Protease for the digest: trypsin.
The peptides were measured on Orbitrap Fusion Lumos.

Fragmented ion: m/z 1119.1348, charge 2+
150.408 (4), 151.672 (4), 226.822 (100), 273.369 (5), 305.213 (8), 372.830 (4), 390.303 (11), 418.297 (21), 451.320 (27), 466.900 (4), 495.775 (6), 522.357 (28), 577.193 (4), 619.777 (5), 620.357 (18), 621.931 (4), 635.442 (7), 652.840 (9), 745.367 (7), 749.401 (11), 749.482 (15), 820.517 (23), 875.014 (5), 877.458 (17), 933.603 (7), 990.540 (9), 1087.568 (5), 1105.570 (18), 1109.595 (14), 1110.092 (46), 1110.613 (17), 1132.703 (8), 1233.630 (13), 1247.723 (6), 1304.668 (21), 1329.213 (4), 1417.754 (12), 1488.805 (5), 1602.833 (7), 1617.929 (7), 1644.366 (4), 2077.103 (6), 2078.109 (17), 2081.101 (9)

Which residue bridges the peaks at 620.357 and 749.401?
The residue mass of glutamate (E) is 129.043, which matches the gap of 129.044.

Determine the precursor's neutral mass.
Multiplying (m/z − 1.00728) by 2 gives a neutral mass of 2236.255 Da.

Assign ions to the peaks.
451.320 (y(1)) | 522.357 (y(2)) | 635.442 (y(3)) | 749.482 (y(4)) | 820.517 (y(5)) | 933.603 (y(6)) | 1132.703 (y(8)) | 1247.723 (y(9)) | 1617.929 (y(12)) | 418.297 (b(1)) | 620.357 (b(3)) | 749.401 (b(4)) | 877.458 (b(5)) | 990.540 (b(6)) | 1105.570 (b(7)) | 1233.630 (b(8)) | 1304.668 (b(9)) | 1417.754 (b(10)) | 1602.833 (b(12)) | 1087.568 (b(7)-H2O) | 390.303 (a(1)) | 1110.613 (p-NH3²⁺) | 305.213 (cleaved tag)

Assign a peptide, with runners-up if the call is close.
[TMTpro]-ISDEQLDQAIANIAK[TMTpro], very strong

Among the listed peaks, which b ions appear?
b1, b3, b4, b5, b6, b7, b8, b9, b10 and b12.

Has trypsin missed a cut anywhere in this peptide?
No missed cleavages.